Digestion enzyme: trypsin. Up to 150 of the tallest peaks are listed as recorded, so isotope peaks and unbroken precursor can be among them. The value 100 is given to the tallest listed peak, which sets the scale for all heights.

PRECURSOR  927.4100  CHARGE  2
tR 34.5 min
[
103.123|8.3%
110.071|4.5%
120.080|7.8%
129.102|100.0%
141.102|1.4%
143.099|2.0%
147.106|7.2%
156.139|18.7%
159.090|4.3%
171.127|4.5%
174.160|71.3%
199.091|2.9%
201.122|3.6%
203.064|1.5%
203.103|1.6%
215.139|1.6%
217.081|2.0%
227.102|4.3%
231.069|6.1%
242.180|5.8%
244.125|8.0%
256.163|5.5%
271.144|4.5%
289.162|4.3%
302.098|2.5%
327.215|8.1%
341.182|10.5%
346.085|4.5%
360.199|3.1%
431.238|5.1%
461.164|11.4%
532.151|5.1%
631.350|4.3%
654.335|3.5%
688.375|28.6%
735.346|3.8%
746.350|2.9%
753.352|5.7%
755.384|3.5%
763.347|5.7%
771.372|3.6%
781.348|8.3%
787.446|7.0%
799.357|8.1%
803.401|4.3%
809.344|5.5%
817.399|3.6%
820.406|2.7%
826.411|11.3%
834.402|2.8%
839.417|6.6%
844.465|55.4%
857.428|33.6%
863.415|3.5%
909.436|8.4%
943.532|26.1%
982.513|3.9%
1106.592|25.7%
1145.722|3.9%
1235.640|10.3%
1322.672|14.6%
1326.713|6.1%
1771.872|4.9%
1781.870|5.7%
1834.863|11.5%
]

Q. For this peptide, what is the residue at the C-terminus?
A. Residue: arginine (R).

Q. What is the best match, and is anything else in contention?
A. DDDDASEYVGVGSIAAGGR
P(correct): 99%

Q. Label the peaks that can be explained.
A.
844.47 → y10
688.38 → y8
943.53 → y11
1106.59 → y12
1322.67 → y14
1235.64 → y13
787.45 → y9
431.24 → y5
532.15 → b5
346.09 → b3
289.16 → y3
631.35 → y7
360.20 → y4
746.35 → y16-17^2
302.10 → int DDA
203.06 → a2